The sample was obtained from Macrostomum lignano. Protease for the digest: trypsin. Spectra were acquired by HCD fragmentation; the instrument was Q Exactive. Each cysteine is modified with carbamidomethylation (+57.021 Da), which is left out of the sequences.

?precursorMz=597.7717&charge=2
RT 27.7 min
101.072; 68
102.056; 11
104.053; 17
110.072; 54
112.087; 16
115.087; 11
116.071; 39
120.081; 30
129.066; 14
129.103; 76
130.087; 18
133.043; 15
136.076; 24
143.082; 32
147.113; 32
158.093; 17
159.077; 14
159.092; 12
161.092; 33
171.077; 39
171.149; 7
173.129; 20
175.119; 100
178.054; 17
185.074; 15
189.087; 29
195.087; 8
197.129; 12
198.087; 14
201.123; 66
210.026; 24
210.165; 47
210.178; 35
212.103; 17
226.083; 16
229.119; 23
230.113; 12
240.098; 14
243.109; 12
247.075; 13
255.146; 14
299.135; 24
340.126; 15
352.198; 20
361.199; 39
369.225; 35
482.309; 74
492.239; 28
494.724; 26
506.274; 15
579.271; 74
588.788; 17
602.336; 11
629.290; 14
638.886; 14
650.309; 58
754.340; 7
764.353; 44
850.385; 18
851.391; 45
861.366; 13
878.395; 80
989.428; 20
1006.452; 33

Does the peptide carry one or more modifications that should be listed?
No, none.

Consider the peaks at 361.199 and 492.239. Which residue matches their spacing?
The distance between the peaks is 131.040, which fits the residue mass of methionine (M), 131.040.

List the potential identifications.
1) STQNNASMWR [0.99]

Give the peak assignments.
175.119	y1+ +R
361.199	y2+ +W
492.239	y3+ +M
579.271	y4+ +S
650.309	y5+ +A
764.353	y6+ +N
878.395	y7+ +N
1006.452	y8+ +Q
189.087	b2+ +ST
158.093	y1-NH3+
861.366	y7-NH3+
989.428	y8-NH3+
494.724	y8-H2O++
171.077	b2-H2O+
299.135	b3-H2O+
161.092	a2+
101.072	imm(Q)
104.053	imm(M)
112.087	imm(R-NH3)
159.092	imm(W)

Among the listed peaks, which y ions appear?
y1, y2, y3, y4, y5, y6, y7 and y8.

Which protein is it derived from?
Protein transport protein Sec61 subunit beta (BOX15_Mlig027617g1, A0A267ETK4), residues 48 to 57 (not unique: other genes encoding it, 1).

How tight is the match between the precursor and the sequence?
Calculated m/z 597.7697 implies an error of +3.4 ppm.

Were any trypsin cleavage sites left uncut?
Missed sites: 0.